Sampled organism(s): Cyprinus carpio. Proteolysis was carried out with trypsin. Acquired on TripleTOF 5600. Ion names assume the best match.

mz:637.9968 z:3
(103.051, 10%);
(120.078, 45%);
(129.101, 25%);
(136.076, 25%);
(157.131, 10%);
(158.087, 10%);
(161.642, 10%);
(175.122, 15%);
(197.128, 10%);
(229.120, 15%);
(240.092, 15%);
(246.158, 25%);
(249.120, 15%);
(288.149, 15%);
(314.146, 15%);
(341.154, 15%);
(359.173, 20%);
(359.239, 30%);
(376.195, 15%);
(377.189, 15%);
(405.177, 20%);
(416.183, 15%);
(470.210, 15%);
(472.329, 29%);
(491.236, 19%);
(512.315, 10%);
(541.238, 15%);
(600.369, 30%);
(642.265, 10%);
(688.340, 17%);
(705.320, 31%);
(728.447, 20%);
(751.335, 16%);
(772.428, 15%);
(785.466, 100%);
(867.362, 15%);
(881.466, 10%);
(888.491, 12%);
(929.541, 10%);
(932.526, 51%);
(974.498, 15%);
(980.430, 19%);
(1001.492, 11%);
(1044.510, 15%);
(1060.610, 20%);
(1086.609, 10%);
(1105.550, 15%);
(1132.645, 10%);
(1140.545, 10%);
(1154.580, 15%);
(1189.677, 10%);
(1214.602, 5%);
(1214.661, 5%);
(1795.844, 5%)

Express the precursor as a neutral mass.
A neutral mass of 1910.969 Da follows from (m/z − 1.00728) × 3.

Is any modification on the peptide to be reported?
No, none to report.

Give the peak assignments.
785.466 -> y7, 932.526 -> y8, 120.078 -> F immonium, 359.239 -> y3, 472.329 -> y4, 246.158 -> y2, 405.177 -> internal-FEQ, 1060.610 -> y9, 359.173 -> b4-H2O, 728.447 -> y6, 980.430 -> b9, 175.122 -> y1, 377.189 -> b4, 314.146 -> internal-GQQ

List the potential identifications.
  AGTFQAFEQFGQQLLAR: high, 99%

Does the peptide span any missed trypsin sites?
It has none.

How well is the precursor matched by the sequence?
The deviation from the calculated m/z of 637.9952 is +2.4 ppm.